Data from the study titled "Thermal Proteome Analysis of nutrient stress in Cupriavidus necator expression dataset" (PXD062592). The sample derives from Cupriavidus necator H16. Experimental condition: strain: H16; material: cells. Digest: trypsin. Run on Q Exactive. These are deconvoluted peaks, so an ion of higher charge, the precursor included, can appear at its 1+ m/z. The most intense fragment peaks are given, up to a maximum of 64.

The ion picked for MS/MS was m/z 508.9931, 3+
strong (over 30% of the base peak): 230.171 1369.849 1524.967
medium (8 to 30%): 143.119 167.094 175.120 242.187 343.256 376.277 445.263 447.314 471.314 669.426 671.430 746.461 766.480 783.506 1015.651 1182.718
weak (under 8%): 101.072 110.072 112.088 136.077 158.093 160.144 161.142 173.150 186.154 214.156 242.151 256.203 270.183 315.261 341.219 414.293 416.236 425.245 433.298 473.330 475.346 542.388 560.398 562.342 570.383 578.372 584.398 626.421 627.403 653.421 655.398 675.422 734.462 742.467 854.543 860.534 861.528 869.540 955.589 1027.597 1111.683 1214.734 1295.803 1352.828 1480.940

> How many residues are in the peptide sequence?
11 amino acid residues.

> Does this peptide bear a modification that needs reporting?
Reportable modification: yes; a TMT 6/10/11-plex tag on the N-terminus and a TMT 6/10/11-plex tag on K10.

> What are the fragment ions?
y1+ 175.120
y5+ 783.506
y6+ 854.543
y7+ 955.589
y9+ 1111.683
y10+ 1182.718
b1+ 343.256
b2+ 414.293
b3+ 471.314
b4+ 570.383
b5+ 671.430
b6+ 742.467
y1-NH3+ 158.093
y4-NH3+ 669.426
y5-NH3+ 766.480
b5-H2O+ 653.421
a1+ 315.261
a4+ 542.388
parent+ 1524.967
R-NH3 immonium 112.088
tag ion 230.171

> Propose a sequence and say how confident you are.
(tmt)-IAGVTAPPGK(tmt)R (prob. 0.99)